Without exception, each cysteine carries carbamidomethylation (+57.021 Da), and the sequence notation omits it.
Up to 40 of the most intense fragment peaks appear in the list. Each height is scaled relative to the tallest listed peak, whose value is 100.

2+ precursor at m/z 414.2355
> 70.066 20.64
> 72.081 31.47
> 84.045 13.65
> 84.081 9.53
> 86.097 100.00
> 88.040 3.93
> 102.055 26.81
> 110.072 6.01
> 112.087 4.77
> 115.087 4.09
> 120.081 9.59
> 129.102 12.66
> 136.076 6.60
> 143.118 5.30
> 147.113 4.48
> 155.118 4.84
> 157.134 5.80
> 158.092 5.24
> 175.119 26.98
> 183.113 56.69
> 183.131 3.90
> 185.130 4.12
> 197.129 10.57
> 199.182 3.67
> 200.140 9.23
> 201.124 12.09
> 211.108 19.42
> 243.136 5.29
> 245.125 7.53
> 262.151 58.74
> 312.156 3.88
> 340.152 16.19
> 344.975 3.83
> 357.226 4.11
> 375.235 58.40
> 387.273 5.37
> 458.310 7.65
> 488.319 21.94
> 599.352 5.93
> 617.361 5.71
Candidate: [-17.0265]-QVELLSR (prob. 99%)
Chemical formula: C36H62N10O12; Calculated monoisotopic mass: 826.4549 Da; Precursor mass error: +1.9 ppm; Bonds covered: 5 of 6; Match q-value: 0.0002
Explained peaks: 72.081 [imm V], 84.045 [a1], 86.097 [imm L/I], 102.055 [imm E], 112.087 [imm R-NH3], 158.092 [y1-NH3], 175.119 [y1], 183.113 [a2], 201.124 [internal-LS], 211.108 [b2], 243.136 [internal-EL], 245.125 [y2-NH3], 262.151 [y2], 312.156 [a3], 340.152 [b3], 357.226 [y3-H2O], 375.235 [y3], 488.319 [y4], 599.352 [y5-H2O], 617.361 [y5]

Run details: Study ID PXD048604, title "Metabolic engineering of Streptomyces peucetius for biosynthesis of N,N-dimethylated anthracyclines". The sample is from Streptomyces peucetius subsp. caesius. Digestion protease: trypsin. Acquired on Q Exactive HF with HCD.